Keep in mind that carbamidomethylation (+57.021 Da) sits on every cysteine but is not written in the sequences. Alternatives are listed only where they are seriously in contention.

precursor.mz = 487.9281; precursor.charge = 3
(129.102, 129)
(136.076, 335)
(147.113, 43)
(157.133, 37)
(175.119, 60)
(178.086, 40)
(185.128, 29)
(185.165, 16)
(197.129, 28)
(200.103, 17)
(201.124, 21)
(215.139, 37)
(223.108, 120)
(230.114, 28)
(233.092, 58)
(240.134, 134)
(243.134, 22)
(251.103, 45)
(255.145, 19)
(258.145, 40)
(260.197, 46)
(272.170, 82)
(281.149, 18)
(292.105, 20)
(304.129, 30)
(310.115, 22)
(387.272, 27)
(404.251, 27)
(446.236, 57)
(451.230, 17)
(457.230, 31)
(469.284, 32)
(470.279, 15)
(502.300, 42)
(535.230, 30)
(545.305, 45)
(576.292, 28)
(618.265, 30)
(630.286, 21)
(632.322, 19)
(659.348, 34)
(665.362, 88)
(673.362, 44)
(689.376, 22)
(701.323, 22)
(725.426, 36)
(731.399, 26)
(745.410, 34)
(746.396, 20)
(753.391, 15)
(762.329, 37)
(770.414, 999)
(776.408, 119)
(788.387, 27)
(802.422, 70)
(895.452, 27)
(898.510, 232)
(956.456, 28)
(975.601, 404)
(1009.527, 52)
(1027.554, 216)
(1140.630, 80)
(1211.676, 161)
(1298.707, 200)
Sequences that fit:
  YSAIEKPQVSSPR 0.99
Monoisotopic mass: 1460.7623 Da
Precursor mass error: +0.1 ppm
Bond coverage: 11 of 12
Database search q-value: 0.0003
Protein match: Uncharacterized protein (g.23314, A0A1B6GYN9)
Explained peaks: immonium Y at 136.076, internal AI-CO at 157.133, y1 at 175.119, internal AI at 185.128, internal IE-CO at 215.139, a2 at 223.108, b2-H2O at 233.092, internal EK-H2O at 240.134, internal IE at 243.134, b2 at 251.103, y2-NH3 at 255.145, internal EK at 258.145, y2 at 272.170, b3-H2O at 304.129, y4 at 446.236, y5 at 545.305, y6 at 673.362, y7-NH3 at 753.391, y7 at 770.414, y8 at 898.510, y9 at 1027.554, y10 at 1140.630, y11 at 1211.676, y12 at 1298.707

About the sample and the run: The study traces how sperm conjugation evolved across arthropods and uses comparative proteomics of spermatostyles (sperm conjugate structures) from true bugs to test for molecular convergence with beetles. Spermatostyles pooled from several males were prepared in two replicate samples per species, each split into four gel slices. Digestion was done with trypsin. The mass spectrometer was Orbitrap Fusion Lumos.